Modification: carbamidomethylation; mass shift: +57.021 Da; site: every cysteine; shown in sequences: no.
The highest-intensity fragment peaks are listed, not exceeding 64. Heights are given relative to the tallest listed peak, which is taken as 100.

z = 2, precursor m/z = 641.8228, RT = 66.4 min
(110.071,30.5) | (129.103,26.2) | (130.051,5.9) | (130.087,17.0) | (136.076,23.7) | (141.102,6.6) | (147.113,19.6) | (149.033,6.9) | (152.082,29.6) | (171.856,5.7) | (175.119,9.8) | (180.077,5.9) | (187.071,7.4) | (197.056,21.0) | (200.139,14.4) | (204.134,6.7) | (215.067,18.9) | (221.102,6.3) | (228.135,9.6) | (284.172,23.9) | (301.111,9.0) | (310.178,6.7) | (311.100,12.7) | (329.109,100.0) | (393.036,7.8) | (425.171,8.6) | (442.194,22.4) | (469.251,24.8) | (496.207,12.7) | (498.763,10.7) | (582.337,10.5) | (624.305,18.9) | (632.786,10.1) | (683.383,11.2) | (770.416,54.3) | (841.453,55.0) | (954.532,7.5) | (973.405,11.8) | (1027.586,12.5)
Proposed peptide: [+42.0106]-DGNLASTLGQHK (confidence 0.85)
Monoisotopic mass: 1281.6313 Da | Error: -0.2 ppm | Matched intensity: 74% | Bonds covered: 9 of 11 | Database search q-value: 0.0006
What each peak is: y1 147.113 | y2 284.172 | y4 469.251 | y5 582.337 | y6 683.383 | y7 770.416 | y8 841.453 | y9 954.532 | b2 215.067 | b3 329.109 | b4 442.194 | y1-H2O 129.103 | y1-NH3 130.087 | b2-H2O 197.056 | b3-H2O 311.100 | b4-NH3 425.171 | b5-NH3 496.207 | a1 130.051 | a2 187.071 | a3 301.111 | int NL-CO 200.139 | int NL 228.135 | immonium H 110.071

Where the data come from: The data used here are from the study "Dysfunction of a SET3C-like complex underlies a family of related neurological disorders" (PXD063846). In terms of species, the sample is from Mus musculus. Sample conditions: strain: Flp-In T-REx 293; material: cells; genotype: TBLR1 knockout; treatment: bait: wild-type TBLR1-mCherry. The protease here was trypsin. Note that fragmentation was by HCD.